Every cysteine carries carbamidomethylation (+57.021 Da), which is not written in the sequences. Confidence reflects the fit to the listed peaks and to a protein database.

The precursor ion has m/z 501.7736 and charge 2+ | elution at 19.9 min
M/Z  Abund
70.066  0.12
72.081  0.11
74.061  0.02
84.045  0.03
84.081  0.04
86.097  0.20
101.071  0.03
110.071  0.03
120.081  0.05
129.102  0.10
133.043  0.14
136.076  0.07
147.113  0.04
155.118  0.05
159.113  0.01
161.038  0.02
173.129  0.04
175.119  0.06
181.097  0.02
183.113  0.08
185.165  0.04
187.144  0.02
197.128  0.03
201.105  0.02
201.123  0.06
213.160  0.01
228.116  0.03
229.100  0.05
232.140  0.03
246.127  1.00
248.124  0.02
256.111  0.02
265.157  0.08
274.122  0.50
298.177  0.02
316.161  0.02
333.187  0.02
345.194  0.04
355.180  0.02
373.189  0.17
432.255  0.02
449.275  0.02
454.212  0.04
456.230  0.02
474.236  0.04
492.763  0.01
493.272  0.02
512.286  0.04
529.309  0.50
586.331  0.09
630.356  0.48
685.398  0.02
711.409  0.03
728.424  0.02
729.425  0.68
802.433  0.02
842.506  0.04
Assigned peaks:
175.119	y1
232.140	y2
333.187	y3
432.255	y4
529.309	y5
265.157	y5++
630.356	y6
729.425	y7
842.506	y8
274.122	b2
373.189	b3
474.236	b4
316.161	y3-NH3
512.286	y5-NH3
711.409	y7-H2O
256.111	b2-H2O
355.180	b3-H2O
456.230	b4-H2O
133.043	a1
246.127	a2
345.194	a3
492.763	prec-H2O++
173.129	internal-VT-CO
183.113	internal-VT-H2O
185.165	internal-LV-CO
197.128	internal-PV
201.123	internal-VT
213.160	internal-LV
298.177	internal-VTP
70.066	P immonium
72.081	V immonium
74.061	T immonium
86.097	L/I immonium
Peptide call: CLVTPVTGR
Conf.: 0.99
Monoisotopic mass: 1001.5328 Da | Backbone bonds with an ion: 8 of 8 | Source protein: Filamin-B (FLNB, O75369) | Position in protein: 991-999 | Precursor neutral mass: 1001.533 Da

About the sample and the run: organism=Homo sapiens. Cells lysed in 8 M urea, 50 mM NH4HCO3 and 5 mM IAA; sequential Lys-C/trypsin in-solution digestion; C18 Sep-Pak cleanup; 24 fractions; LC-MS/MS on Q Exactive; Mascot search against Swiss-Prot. The sample: run type: fraction series; strain: Hep3B; material: cells; health: hepatocellular carcinoma; method: Q Exactive, data-dependent LC-MS/MS; fraction: fraction 6. Method used for fragmentation: HCD.